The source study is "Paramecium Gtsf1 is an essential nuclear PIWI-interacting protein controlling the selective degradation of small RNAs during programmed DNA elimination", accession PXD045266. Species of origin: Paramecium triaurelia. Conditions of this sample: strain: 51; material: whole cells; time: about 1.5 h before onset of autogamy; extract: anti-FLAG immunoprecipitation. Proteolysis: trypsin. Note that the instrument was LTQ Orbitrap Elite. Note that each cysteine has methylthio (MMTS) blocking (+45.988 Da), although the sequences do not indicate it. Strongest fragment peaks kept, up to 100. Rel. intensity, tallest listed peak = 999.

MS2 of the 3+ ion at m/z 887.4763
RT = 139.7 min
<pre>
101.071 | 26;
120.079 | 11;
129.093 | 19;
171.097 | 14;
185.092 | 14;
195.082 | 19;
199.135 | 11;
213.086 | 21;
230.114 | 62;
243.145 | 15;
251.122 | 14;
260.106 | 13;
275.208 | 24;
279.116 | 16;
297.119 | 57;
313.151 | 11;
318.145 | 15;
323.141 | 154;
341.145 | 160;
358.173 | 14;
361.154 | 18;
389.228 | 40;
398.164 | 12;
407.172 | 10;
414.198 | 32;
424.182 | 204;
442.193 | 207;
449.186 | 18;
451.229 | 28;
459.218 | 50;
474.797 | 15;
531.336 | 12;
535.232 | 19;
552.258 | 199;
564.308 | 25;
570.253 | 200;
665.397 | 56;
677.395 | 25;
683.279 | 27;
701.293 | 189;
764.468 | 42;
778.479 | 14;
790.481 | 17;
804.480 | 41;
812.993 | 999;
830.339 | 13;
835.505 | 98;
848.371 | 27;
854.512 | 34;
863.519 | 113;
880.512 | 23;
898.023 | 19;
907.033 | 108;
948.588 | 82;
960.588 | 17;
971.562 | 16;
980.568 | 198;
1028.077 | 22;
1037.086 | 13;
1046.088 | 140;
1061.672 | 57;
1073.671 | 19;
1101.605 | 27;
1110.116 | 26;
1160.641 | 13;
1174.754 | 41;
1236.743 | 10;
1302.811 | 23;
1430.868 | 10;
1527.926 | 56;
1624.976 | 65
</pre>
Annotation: y2 (275.208), y5 (665.397), y6 (778.479), y7 (835.505), y8 (948.588), y8^2 (474.797), y9 (1061.672), y9^2 (531.336), y10 (1174.754), y11 (1302.811), y12 (1430.868), y13 (1527.926), y13^2 (764.468), y14 (1624.976), y14^2 (812.993), y15^2 (863.519), y16^2 (907.033), y17^2 (980.568), y18^2 (1046.088), y19^2 (1110.116), y20^2 (1160.641), b2 (213.086), b3 (341.145), b4 (442.193), b5 (570.253), b6 (701.293), y14-17^2 (804.480), y15-18^2 (854.512), y16-18^2 (898.023), y17-18^2 (971.562), y18-18^2 (1037.086), y19-17^2 (1101.605), b4-18 (424.182), b6-18 (683.279), a2 (185.092), a3 (313.151), a4 (414.198), int(TQ) (230.114), int(NK) (243.145), int(MF-28) (251.122), int(QM) (260.106), int(MF) (279.116), int(QTQ) (358.173), int(TQM) (361.154), int(QMF) (407.172), int(PPQQ) (451.229), int(TQTQ) (459.218), int(PPQQLI) (677.395), immonium Q (101.071), immonium F (120.079)
Proposed peptides:
#1 [Gln->pyro-Glu]-QTQTQMFSTPPQQLILGIIYNKK: secure, 99%
Modified residues: cyclisation to pyroglutamate on the N-terminus; Elemental formula: C121H194N30O35S; Monoisotopic mass: 2659.4044 Da; Error: +1.0 ppm; Explained intensity: 83%; Cleavages seen: 18 of 22; Order not shown by the fragments: Q1-T2, I19-N21